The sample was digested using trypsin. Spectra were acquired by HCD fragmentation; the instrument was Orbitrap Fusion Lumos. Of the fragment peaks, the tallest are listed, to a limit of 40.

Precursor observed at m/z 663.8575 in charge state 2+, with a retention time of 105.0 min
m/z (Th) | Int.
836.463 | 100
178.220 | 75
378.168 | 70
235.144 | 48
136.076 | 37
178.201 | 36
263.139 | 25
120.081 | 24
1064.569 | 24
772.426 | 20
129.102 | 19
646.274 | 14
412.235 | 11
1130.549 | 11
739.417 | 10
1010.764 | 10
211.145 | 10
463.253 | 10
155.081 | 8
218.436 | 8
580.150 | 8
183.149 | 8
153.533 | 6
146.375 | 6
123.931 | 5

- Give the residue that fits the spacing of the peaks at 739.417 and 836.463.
  The observed gap, 97.046, agrees with the residue mass of proline (P), 97.053.

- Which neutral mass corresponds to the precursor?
  M = (m/z − 1.00728) × 2 = 1325.700 Da.

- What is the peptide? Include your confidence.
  {"YVDIPIVDHQK": "confident, 99%"}

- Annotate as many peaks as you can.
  {"129.10": "y1-H2O", "136.08": "imm. Y", "183.15": "IP-CO internal", "211.15": "IP internal", "235.14": "a2", "263.14": "b2", "378.17": "b3", "412.24": "y3", "739.42": "y6", "836.46": "y7", "1064.57": "y9"}

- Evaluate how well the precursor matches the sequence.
  Calculated m/z 663.8563 implies an error of +1.9 ppm.

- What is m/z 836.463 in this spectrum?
  m/z 836.463 is due to y7, that is, the last 7 residues (PIVDHQK), charge 1+.

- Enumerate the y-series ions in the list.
  y3, y6, y7 and y9.

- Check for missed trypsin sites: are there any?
  Zero.